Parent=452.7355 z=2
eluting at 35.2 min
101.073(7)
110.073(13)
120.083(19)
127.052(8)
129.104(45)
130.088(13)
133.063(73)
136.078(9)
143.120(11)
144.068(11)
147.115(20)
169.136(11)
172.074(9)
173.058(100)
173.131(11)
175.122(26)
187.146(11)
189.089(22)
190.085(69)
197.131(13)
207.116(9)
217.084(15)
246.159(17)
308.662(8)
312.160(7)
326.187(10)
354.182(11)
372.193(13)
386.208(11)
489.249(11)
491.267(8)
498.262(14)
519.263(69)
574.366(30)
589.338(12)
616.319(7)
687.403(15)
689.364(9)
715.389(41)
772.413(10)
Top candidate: KAGDFPVGN
Estimated probability: 0.99
Alternatives: -
Mods: none
Molecular formula: C40H61N11O13
Monoisotopic mass: 903.4450 Da
Matched intensity: 57%
Bond coverage: 5 of 8
Observed mass: 903.456 Da
Order not fixed by the main ion series: K1-D4
Fragment annotation: y1 (133.063), y2 (190.085), y4 (386.208), b4 (372.193), b5 (519.263), b6 (616.319), b6 2+ (308.662), b7 (715.389), b8 (772.413), y2-H2O (172.074), y2-NH3 (173.058), b4-H2O (354.182), a5 (491.267), internal-PV-CO (169.136), internal-PV (197.131), imm. F (120.083)

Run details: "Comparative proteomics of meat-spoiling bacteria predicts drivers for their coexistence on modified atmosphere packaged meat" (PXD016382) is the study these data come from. Sample details: material: bacterial cells; medium: meat simulation medium; time: exponential growth phase. Digest: trypsin. Instrument used: Q Exactive HF-X. Fragmentation used: HCD.